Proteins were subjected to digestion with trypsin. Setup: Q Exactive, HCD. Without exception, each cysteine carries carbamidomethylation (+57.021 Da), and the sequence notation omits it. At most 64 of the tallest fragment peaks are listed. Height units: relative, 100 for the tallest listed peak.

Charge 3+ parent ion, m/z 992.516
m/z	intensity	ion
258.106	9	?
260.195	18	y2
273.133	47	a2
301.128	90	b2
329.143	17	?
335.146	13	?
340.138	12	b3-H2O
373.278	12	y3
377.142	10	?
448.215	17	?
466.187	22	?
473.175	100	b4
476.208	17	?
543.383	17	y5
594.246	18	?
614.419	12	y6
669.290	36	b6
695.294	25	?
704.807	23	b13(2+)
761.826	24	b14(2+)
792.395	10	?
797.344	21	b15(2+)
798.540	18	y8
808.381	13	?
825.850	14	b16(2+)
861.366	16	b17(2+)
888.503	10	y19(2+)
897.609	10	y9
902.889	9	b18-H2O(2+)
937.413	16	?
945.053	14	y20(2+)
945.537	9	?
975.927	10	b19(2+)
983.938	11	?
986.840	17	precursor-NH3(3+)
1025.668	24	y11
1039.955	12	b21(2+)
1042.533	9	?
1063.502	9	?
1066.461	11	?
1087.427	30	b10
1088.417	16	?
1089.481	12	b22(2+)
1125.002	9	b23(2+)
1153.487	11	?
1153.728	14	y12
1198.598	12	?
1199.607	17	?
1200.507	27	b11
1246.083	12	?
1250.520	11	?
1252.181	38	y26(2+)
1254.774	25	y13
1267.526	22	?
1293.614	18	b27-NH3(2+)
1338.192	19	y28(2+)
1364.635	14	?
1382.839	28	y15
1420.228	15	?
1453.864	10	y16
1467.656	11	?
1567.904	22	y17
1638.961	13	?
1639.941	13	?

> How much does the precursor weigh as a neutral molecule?
Multiplying (m/z − 1.00728) by 3 gives a neutral mass of 2974.526 Da.

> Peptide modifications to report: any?
Negative.

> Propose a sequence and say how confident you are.
HYGDPVSSEDIHANAGATQGAVALAGLLLK (confident, 99%)
Likely also present: VDNFISGADINTFLSINSEELTQMCR (3+), giving 329.14 is b3; 335.15 is y2; 466.19 is y3; 476.21 is b4; 594.25 is y4; 695.29 is y5; 808.38 is y6; 937.41 is y7; 1066.46 is y8; 1153.49 is y9; 1267.53 is y10; 1467.66 is y12